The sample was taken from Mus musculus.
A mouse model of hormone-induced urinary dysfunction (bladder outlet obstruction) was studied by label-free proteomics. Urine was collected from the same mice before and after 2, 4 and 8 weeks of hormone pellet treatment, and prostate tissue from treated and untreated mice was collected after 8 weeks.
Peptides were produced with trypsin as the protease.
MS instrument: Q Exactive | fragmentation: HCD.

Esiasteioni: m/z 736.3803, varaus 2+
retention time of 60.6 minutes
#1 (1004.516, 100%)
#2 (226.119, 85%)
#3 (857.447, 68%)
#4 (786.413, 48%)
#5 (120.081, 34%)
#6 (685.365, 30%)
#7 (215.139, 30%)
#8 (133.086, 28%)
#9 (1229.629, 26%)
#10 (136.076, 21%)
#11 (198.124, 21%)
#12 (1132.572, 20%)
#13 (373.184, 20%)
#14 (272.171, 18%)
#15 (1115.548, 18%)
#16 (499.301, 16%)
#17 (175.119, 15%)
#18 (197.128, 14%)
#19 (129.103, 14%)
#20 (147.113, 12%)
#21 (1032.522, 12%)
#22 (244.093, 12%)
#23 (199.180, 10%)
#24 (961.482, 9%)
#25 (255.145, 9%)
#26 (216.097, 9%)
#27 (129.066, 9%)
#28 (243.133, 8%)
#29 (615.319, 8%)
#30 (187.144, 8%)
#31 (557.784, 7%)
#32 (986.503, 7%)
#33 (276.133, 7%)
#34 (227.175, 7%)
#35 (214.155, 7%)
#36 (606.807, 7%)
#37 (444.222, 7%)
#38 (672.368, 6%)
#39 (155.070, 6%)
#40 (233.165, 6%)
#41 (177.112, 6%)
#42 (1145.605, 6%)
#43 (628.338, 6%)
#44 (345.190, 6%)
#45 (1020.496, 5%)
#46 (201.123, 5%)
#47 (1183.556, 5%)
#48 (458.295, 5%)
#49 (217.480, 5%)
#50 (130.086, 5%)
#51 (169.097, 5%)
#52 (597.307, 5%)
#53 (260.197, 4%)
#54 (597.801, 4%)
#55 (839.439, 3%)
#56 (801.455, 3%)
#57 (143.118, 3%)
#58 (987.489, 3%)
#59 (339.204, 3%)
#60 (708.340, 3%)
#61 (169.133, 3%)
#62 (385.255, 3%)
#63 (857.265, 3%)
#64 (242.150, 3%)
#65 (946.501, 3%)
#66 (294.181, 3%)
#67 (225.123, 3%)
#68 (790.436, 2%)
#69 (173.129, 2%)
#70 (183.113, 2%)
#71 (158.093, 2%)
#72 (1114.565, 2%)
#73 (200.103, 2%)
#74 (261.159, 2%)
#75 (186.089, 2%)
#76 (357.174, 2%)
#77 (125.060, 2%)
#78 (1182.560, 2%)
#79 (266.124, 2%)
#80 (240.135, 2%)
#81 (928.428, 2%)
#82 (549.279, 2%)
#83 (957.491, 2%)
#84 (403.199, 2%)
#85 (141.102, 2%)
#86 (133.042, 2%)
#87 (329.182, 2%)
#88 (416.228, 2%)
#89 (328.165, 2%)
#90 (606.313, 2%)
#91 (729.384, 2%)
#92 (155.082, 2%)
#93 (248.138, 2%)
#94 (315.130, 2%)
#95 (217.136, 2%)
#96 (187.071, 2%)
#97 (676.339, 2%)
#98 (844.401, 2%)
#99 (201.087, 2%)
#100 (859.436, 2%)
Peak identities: y1 at 175.12, y2 at 272.17, y3 at 385.26, y4 at 499.30, y5 at 628.34, y6 at 685.37, y7 at 786.41, y8 at 857.45, y9 at 1004.52, y10 at 1132.57, y11 at 1229.63, b2 at 243.13, b5 at 615.32, y1-NH3 at 158.09, y2-NH3 at 255.15, y8-H2O at 839.44, y9-H2O at 986.50, y9-NH3 at 987.49, y10-H2O at 1114.57, y10-NH3 at 1115.55, y10-H2O++ at 557.78, y11-H2O++ at 606.31, y11-NH3++ at 606.81, b2-H2O at 225.12, b5-H2O at 597.31, b11-NH3 at 1183.56, a2 at 215.14, int. GE at 187.07, int. PQ-CO at 198.12, int. EN-CO at 216.10, int. PQ at 226.12, int. EN at 244.09, int. QF-CO at 248.14, int. QF at 276.13, int. LPQ at 339.20, int. ENL at 357.17, int. PQF at 373.18, int. PQFA at 444.22, immonium F at 120.08
Suggested sequence: ELPQFATGENLPR, near certain, 99%
Mods: none
Molecular formula: C65H102N18O21
Precursor mass error: -0.4 ppm
Bond coverage: 11 of 12
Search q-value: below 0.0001
Species: Mus musculus
Measured neutral mass: 1470.746 Da
Stretches of unproven order: E1-L2